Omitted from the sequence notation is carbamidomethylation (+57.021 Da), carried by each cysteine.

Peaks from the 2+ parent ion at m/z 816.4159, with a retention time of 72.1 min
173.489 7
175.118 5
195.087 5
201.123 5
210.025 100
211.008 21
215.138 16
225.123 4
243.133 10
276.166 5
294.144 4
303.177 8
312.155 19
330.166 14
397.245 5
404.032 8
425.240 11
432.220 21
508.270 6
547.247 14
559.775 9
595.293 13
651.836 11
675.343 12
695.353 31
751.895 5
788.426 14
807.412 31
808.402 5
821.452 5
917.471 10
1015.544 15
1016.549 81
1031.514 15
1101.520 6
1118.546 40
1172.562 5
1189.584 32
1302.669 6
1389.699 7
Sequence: ELSLASNELKDEGAR - 0.99
Calculated mass: 1630.8162 Da | Precursor error: +0.6 ppm | Backbone bonds with an ion: 13 of 14 | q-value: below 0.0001 | Observed mass: 1630.817 Da | Order taken from the database: G13-A14
Matched peaks: 1118.546 is y10; 1189.584 is y11; 695.353 is y13++; 807.412 is prec-H2O++; 432.220 is y4; 312.155 is b3-H2O; 215.138 is a2; 1031.514 is y9; 330.166 is b3; 788.426 is y7; 547.247 is y5; 595.293 is y11++; 675.343 is y6; 651.836 is y12++; 425.240 is b4-H2O; 917.471 is y8; 243.133 is b2; 559.775 is y10++; 303.177 is y3; 1389.699 is y13; 1101.520 is y10-NH3; 1302.669 is y12; 175.118 is y1; 201.123 is internal-LS; 751.895 is y14++; 1172.562 is y11-NH3; 225.123 is b2-H2O

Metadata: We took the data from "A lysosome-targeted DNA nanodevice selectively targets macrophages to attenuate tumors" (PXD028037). The sample under study is from Mus musculus. The protease here was trypsin. Instrument: Orbitrap Fusion Lumos, HCD.